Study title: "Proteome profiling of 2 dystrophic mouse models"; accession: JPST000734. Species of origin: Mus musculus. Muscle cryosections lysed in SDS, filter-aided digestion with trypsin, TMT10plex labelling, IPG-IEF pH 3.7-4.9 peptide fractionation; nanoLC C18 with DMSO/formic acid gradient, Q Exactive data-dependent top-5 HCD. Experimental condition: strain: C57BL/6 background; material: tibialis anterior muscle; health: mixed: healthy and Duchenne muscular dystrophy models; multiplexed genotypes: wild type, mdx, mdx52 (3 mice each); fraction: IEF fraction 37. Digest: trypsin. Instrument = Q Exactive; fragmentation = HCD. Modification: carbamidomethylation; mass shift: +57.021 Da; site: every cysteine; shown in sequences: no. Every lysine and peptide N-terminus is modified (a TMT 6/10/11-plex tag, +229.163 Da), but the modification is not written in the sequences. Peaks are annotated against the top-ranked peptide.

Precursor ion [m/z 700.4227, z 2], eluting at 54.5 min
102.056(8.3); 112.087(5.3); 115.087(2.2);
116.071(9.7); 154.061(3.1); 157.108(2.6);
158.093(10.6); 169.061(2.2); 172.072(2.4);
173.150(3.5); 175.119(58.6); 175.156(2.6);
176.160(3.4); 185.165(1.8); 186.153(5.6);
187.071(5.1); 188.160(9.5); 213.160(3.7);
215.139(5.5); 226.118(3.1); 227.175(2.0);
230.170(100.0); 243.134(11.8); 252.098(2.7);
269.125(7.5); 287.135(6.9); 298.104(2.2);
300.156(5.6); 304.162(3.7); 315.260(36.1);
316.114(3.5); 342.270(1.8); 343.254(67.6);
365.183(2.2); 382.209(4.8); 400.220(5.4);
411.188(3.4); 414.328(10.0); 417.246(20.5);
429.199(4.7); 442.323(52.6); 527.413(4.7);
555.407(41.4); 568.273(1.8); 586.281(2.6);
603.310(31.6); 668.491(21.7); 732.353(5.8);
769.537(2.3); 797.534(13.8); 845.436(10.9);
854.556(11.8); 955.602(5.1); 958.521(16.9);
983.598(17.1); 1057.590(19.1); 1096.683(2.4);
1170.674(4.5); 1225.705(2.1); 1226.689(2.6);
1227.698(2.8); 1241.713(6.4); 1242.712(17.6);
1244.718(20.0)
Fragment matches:
y1+	175.119
y2+	304.162
y3+	417.246
y5+	603.310
y6+	732.353
y7+	845.436
y8+	958.521
y9+	1057.590
b1+	343.254
b2+	442.323
b3+	555.407
b4+	668.491
b5+	797.534
b6+	854.556
b7+	983.598
b8+	1096.683
y1-H2O+	157.108
y1-NH3+	158.093
y2-NH3+	287.135
y3-NH3+	400.220
y5-NH3+	586.281
a1+	315.260
a2+	414.328
a3+	527.413
a5+	769.537
a7+	955.602
int. EG-H2O	169.061
int. VI-CO	185.165
int. EG	187.071
int. VI	213.160
int. LE-CO	215.139
int. IL	227.175
int. LE	243.134
int. EGE-H2O	298.104
int. LEG	300.156
int. EGE	316.114
int. LEGE	429.199
immonium E	102.056
immonium R-NH3	112.087
whole tag	230.170
Proposed sequence: LVILEGELER
Match confidence: confident, 99%
Molecular formula: C60[13C]4H111N14[15N]O19
Backbone bonds with an ion: 9 of 9
Protein: Tropomyosin beta chain (Tpm2, P58774)
Organism: Mus musculus
Precursor neutral mass: 1398.831 Da
Residues whose order the peaks leave open: none